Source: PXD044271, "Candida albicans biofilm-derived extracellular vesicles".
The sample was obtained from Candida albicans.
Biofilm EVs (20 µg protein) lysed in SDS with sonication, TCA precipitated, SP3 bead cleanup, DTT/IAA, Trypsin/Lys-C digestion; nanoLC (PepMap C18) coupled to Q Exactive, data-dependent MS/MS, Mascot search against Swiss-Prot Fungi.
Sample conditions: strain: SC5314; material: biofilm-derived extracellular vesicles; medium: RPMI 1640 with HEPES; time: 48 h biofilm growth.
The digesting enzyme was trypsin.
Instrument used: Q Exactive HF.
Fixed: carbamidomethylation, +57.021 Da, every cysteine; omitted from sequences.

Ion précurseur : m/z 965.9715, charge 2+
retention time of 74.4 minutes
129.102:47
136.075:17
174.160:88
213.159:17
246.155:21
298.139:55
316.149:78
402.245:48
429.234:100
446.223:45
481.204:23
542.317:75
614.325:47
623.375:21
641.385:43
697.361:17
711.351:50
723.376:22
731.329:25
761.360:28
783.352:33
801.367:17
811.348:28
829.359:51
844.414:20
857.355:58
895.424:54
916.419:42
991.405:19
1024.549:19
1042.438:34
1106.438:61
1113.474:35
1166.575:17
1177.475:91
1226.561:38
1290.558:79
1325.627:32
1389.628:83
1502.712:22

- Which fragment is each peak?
  y2 = 246.155; y4 = 402.245; y6 = 614.325; y7 = 761.360; y9 = 991.405; y10 = 1106.438; y11 = 1177.475; y12 = 1290.558; y13 = 1389.628; y14 = 1502.712; b3 = 316.149; b4 = 429.234; b5 = 542.317; b6 = 641.385; y7-CH4SO = 697.361; y10-CH4SO = 1042.438; y11-CH4SO = 1113.474; y12-CH4SO = 1226.561; y13-CH4SO = 1325.627; b3-H2O = 298.139; b6-H2O = 623.375; internal VL = 213.159

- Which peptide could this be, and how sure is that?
  DTVLIVLADDDM[Oxidation]PDGVAR (firm, 99%)